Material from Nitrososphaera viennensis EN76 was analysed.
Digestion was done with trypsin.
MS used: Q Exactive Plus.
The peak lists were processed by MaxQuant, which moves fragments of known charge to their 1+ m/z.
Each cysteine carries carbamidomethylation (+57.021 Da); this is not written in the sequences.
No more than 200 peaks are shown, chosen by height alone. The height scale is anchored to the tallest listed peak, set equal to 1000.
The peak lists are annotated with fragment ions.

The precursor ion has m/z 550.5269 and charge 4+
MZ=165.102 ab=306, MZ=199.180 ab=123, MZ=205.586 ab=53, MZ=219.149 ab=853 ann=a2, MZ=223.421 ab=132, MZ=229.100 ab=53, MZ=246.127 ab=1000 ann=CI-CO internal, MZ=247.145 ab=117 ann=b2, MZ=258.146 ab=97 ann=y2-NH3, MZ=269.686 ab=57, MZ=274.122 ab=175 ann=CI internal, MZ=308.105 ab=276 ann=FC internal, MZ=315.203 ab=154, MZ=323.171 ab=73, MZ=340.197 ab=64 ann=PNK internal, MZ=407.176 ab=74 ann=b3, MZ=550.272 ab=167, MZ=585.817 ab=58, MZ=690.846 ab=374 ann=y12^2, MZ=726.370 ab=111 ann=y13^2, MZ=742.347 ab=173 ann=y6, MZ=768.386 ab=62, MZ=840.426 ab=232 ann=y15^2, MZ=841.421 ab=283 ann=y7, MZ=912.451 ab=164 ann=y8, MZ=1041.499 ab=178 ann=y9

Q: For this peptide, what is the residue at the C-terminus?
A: Lysine, i.e. K.

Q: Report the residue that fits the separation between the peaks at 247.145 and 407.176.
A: Between the peaks lies a gap of 160.031, matching cysteine (C) with carbamidomethylation, for which the residue mass is 160.031.

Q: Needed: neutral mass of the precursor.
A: It comes to 2198.078 Da, via (m/z − 1.00728) × 4.

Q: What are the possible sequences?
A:
#1 VFCILDAPNKEAVENSHQK | 99%